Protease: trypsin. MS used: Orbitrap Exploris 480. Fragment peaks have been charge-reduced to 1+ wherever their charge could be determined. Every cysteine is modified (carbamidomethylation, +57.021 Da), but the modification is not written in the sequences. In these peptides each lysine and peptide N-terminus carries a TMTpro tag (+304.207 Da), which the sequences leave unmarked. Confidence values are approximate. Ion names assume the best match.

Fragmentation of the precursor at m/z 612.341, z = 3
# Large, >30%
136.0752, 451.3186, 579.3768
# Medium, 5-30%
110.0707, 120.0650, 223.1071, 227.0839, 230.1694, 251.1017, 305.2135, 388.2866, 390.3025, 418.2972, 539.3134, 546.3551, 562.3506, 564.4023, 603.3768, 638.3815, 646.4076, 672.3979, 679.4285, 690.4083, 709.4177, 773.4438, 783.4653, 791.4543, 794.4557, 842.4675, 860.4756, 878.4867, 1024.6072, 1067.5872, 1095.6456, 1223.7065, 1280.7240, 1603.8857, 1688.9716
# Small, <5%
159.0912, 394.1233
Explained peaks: y1 +K = 451.3186 | y2 +L = 564.4023 | y3 +D = 679.4285 | y4 +D = 794.4557 | b1 +I = 418.2972 | b2 +Q = 546.3551 | b3 +G = 603.3768 | b4 +S = 690.4083 | b5 +T = 791.4543 | b6 +S = 878.4867 | b4-H2O = 672.3979 | b5-H2O = 773.4438 | b6-H2O = 860.4756 | a1 = 390.3025 | int SY-CO = 223.1071 | int SY = 251.1017 | int YDD = 394.1233 | imm. Y = 136.0752 | intact tag = 305.2135
Top hit: IQGSTSYDDLK
ID confidence: firm
Other possibilities: n/a
Modified residues: only the fixed ones | Formula: C68[13C]14H133N15[15N]4O27 | Monoisotopic mass: 1833.9969 Da | Backbone bonds with an ion: 10 of 10 | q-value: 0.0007